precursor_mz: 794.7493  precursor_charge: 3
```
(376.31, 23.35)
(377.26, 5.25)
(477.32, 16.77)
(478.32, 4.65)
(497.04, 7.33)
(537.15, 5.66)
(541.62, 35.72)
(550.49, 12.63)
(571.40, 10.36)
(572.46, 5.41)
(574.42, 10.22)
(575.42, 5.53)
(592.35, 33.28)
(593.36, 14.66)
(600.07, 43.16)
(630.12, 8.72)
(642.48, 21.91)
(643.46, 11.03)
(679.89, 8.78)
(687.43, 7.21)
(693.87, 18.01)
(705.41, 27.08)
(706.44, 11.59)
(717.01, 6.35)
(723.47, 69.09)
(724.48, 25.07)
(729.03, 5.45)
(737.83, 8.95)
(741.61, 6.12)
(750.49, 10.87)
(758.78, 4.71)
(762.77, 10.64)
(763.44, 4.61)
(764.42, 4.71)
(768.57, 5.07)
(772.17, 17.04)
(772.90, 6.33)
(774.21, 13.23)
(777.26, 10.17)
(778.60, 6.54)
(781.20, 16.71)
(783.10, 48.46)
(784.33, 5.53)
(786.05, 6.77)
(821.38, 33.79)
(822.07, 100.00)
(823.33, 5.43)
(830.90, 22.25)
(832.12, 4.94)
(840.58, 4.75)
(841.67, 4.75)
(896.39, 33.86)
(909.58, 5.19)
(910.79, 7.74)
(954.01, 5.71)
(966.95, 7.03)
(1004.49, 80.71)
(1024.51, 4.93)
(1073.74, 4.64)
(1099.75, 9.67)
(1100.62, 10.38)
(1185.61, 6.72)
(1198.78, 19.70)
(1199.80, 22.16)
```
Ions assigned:
376.31	y1
477.32	y2
592.35	y3
723.47	y4
1024.51	y7
571.40	b3
840.58	b6
1099.75	b9
550.49	b9^2
1198.78	b10
600.07	b10^2
679.89	b11^2
737.83	b12^2
781.20	b13^2
830.90	b14^2
896.39	b15^2
574.42	y3-H2O
705.41	y4-H2O
541.62	b9-H2O^2
821.38	b14-H2O^2
642.48	b4 or y9^2
772.17	y12^2 or b13-H2O^2
377.26	y1+i
478.32	y2+i
593.36	y3+i
706.44	y4-H2O+i
724.48	y4+i
Leading candidate: [TMT6plex]-LEVAPTSTAVC[Carbamidomethyl]DSVMDTK[TMT6plex] (firm)
Molecular formula: C95[13C]8H174N22[15N]2O35S2
Calculated monoisotopic mass: 2381.2224 Da
Bonds covered: 11 of 17
From protein: Centrosome-associated protein 350 (CEP350, Q5VT06)
Protein positions: 48-65
Organism: Homo sapiens
Order not fixed by the main ion series: L1-V3, A4-T6, S7-A9

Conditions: Organism of origin: Homo sapiens. Urea lysis, reduction/alkylation, methanol/chloroform precipitation, LysC/trypsin digestion, TMT 11-plex labelling, high-pH reversed-phase fractionation into 24 pooled fractions; nanoLC 190 min gradient on Orbitrap Fusion Lumos. Experimental condition: run type: fraction series; strain: Jurkat; material: cells; health: T-cell acute lymphoblastic leukemia cell line; time: 4 hours; tmt channels: vehicle (DMSO) x3, ALV1 1 µM, ALV2 1 µM; fraction: 14. Proteolytic enzyme: trypsin. Spectra were recorded on Orbitrap Fusion Lumos using CID fragmentation. Fragments were measured at unit resolution, so match them within 0.5 m/z.